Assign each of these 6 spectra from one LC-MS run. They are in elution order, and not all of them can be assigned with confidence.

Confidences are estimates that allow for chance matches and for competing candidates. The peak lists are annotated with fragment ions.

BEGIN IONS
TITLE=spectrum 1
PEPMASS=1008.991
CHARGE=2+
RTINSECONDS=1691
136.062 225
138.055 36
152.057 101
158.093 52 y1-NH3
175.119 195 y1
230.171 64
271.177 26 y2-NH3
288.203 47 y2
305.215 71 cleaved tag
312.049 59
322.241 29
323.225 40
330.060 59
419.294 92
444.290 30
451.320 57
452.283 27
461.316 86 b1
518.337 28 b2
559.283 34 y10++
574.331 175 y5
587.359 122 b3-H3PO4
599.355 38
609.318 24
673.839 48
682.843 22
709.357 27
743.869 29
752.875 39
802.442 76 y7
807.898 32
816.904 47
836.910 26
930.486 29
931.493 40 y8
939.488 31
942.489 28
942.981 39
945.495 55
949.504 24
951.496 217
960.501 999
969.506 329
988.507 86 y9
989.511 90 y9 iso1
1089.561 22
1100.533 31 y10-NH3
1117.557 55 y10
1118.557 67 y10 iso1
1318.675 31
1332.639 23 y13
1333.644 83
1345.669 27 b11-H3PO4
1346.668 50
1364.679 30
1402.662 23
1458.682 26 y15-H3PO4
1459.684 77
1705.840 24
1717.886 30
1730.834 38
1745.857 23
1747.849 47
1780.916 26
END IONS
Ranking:
* [+304.2071]-RGS[+79.9663]GSAEGEVEASQLR	0.98
Backbone bonds with an ion: 10 of 15
From protein: Transmembrane protein 40 (Tmem40, Q4FJU9)

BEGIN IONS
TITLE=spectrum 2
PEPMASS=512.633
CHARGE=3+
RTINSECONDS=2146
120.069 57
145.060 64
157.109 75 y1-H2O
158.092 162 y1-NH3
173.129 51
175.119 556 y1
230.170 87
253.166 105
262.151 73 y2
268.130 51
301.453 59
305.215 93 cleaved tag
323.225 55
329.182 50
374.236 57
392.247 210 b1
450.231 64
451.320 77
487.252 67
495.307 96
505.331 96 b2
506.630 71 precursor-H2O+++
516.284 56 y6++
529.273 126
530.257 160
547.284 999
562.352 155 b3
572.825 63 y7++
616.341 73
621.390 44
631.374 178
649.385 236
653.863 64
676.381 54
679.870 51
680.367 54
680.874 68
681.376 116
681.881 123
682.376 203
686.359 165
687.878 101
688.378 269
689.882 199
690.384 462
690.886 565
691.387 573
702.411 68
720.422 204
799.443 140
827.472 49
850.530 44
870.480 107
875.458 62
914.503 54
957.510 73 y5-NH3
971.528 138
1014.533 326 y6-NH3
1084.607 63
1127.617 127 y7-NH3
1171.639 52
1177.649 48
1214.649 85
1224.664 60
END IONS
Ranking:
* [+304.2071]-SLGLK[+304.2071]S[+79.9663]SR	0.85
* [+304.2071]-SLGLK[+304.2071]SS[+79.9663]R	0.15
Backbone bonds with an ion: 5 of 7
From protein: GRB10-interacting GYF protein 1 (Gigyf1, Q99MR1)

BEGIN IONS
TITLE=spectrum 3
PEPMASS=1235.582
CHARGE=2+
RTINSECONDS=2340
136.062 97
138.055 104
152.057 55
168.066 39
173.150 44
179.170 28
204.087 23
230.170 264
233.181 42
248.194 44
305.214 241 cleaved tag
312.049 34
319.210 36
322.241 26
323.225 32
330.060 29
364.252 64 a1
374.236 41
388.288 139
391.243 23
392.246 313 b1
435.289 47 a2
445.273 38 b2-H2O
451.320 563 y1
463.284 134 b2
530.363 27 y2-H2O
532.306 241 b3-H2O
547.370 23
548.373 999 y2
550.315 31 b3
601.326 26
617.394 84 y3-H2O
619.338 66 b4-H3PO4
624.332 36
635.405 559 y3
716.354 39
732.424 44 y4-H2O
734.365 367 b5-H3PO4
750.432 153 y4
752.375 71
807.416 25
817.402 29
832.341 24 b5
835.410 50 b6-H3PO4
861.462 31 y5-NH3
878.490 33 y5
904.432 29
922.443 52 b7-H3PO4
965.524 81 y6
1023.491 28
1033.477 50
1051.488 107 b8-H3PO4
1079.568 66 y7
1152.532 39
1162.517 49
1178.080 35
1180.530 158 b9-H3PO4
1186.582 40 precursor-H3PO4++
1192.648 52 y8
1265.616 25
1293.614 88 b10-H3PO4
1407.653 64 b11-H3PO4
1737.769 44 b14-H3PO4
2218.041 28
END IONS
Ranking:
* [+304.2071]-SASS[+79.9663]DTSEELNSQDSPK[+304.2071]	0.60
* [+304.2071]-SASSDT[+79.9663]SEELNSQDSPK[+304.2071]	0.15
* [+304.2071]-SASSDTS[+79.9663]EELNSQDSPK[+304.2071]	0.15
* [+304.2071]-SAS[+79.9663]SDTSEELNSQDSPK[+304.2071]	0.05
From protein: Na(+)/H(+) exchange regulatory cofactor NHE-RF1 (Nherf1, P70441)

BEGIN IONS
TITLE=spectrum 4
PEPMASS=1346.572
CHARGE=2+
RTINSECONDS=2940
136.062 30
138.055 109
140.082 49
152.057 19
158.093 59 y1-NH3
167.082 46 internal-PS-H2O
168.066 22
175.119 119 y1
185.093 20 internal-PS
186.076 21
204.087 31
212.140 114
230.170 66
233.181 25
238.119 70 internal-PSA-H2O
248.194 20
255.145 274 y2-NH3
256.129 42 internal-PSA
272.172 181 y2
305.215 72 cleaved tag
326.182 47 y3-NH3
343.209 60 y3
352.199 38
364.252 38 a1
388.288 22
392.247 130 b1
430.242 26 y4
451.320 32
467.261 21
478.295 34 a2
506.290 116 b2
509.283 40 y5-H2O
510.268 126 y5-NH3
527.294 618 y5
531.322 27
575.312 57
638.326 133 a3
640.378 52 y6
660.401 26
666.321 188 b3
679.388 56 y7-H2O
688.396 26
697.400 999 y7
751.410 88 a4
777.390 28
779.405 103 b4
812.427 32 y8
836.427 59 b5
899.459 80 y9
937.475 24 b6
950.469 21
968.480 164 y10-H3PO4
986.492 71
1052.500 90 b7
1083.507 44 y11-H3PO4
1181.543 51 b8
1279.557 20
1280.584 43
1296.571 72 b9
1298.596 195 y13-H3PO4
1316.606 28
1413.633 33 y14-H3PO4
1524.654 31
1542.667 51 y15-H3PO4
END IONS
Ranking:
* [+304.2071]-SNC[+57.0215]LGTDEDSQDS[+79.9663]SDGIPSAPR	0.80
* [+304.2071]-SNC[+57.0215]LGTDEDS[+79.9663]QDSSDGIPSAPR	0.15
From protein: Histone acetyltransferase KAT5 (Kat5, Q8CHK4)

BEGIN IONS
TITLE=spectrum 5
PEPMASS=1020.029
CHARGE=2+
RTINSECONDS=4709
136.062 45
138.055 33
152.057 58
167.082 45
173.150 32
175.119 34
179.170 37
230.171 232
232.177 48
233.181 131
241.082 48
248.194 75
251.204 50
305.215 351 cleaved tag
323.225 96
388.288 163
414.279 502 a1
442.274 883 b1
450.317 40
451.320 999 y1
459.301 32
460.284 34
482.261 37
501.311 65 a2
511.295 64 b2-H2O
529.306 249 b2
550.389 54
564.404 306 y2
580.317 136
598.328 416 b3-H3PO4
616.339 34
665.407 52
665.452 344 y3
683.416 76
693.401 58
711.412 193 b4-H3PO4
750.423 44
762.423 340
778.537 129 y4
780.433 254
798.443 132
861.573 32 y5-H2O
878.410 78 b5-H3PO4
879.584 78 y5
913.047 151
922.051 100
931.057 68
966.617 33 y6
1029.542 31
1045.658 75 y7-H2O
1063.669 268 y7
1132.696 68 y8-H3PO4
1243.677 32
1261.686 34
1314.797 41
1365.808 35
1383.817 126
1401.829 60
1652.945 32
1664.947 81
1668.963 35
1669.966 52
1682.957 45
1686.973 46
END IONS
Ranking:
* [+304.2071]-HSS[+79.9663]IS[+79.9663]PSTLTLK[+304.2071]	0.95
Backbone bonds with an ion: 9 of 11
From protein: Cyclin-dependent kinase 13 (Cdk13, Q69ZA1)

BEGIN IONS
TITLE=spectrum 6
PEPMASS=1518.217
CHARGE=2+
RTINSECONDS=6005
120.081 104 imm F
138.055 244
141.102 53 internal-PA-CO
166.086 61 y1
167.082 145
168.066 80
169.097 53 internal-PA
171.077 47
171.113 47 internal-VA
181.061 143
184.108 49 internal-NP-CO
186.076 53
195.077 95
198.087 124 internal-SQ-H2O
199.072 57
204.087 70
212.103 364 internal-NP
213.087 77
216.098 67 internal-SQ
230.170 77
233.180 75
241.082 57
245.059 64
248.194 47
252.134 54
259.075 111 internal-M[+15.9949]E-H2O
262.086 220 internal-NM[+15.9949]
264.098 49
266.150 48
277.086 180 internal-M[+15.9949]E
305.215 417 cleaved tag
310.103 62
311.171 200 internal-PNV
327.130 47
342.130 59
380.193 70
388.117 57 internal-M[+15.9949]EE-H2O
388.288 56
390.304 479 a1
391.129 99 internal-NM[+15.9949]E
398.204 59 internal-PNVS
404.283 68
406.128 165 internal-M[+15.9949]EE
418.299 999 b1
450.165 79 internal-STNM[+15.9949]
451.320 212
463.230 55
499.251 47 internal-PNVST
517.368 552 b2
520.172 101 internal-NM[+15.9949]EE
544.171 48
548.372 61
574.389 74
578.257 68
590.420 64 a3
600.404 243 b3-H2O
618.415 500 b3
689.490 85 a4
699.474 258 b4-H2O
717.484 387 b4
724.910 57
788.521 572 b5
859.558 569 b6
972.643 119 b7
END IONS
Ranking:
* [+304.2071]-IVTVAAISQDSNPAT[+79.9663]PNVSTNM[+15.9949]EEF	0.65
* [+304.2071]-IVTVAAISQDS[+79.9663]NPATPNVSTNM[+15.9949]EEF	0.10
* [+304.2071]-IVTVAAIS[+79.9663]QDSNPATPNVSTNM[+15.9949]EEF	0.05
* [+304.2071]-IVTVAAISQDSNPATPNVS[+79.9663]TNM[+15.9949]EEF	0.05
From protein: Transcription factor Sp4 (Sp4, Q62445)

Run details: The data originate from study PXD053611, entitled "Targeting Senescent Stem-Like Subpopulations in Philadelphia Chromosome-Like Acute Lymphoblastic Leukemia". The sample derives from Mus musculus. Sample details: run type: fraction series; material: leukemia cells from xenograft; health: CRLF2-rearranged Ph-like B-cell acute lymphoblastic leukemia; treatment: ruxolitinib in vivo; extract: TiO2 phosphopeptide enrichment; mixed channels: ruxolitinib 0, 3, 7, 28, 56 days in two xenograft models; fraction: 8. The proteins had been digested by trypsin. Recorded with HCD fragmentation (instrument: Q Exactive HF).